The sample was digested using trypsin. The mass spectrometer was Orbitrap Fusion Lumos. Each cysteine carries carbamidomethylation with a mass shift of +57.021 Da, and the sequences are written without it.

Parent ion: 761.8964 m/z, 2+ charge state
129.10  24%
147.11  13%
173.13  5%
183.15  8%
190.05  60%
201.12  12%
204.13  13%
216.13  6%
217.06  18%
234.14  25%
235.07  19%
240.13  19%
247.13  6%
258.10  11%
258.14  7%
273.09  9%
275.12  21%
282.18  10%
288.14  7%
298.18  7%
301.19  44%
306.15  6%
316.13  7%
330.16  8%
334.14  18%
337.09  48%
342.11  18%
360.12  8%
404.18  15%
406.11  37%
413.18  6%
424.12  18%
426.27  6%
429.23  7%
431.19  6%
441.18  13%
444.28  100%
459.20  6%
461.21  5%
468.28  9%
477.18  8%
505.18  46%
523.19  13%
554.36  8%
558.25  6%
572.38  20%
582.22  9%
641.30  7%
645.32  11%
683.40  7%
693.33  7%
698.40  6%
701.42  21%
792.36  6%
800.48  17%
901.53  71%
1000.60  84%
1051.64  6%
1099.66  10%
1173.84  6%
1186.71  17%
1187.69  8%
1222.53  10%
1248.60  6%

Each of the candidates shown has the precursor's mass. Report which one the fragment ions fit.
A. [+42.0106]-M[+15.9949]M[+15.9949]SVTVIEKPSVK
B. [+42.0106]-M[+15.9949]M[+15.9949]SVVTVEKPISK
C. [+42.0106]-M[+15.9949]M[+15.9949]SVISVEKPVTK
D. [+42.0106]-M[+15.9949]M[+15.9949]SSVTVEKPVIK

Answer: B
Number of matched b and y ions: 9 for A, 14 for B, 12 for C and 6 for D.

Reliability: 0.99
Labelled peaks:
y1-H2O 129.10
y1 147.11
internal VT-CO 173.13
b1 190.05
internal VT 201.12
y2-H2O 216.13
internal M[+15.9949]S-H2O 217.06
y2 234.14
internal M[+15.9949]S 235.07
internal EK-H2O 240.13
internal EK 258.14
b2-CH4SO 273.09
internal PIS 298.18
internal TVE 330.16
internal M[+15.9949]SV 334.14
b2 337.09
b3-CH4SO 360.12
b3-H2O 406.11
b3 424.12
y4-H2O 426.27
internal VTVE 429.23
y4 444.28
internal EKPI 468.28
b4-H2O 505.18
b4 523.19
y5-H2O 554.36
b5-CH4SO 558.25
y5 572.38
y6-H2O 683.40
y6 701.42
y7 800.48
y8 901.53
y9 1000.60
y10 1099.66
y11 1186.71